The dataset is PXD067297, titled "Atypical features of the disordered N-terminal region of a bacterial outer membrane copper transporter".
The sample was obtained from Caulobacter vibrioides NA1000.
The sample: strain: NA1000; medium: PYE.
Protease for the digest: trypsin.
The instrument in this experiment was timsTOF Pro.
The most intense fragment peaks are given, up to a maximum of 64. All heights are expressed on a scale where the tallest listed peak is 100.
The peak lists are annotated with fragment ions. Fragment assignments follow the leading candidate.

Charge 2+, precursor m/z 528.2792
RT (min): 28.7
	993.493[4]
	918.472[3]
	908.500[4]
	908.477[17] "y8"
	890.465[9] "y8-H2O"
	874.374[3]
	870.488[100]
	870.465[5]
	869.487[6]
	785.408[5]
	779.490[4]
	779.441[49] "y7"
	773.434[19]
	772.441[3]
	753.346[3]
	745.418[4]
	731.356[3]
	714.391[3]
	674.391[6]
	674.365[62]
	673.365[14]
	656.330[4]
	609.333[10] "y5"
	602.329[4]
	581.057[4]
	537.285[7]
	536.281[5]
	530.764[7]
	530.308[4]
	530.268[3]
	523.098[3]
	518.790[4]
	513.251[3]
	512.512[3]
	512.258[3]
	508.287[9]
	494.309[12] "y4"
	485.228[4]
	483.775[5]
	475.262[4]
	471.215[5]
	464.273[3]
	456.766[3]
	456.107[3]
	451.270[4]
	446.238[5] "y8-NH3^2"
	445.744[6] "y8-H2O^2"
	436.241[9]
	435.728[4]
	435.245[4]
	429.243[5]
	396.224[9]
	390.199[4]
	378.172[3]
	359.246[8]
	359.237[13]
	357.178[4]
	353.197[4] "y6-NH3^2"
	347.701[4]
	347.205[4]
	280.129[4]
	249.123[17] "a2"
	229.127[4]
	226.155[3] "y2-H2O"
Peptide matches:
  FEGLDLHPK (confidence 0.98)
Mods: none | Formula: C49H74N12O14 | Mass error: -0.8 ppm | Matched intensity: 24% | Protein's organism: Caulobacter vibrioides | Precursor neutral mass: 1054.544 Da
Looks chimeric with: AIPVAQDIAR (2+, m/z 527.31): y3 359.237, y5 602.329, y6 673.365, y8 869.487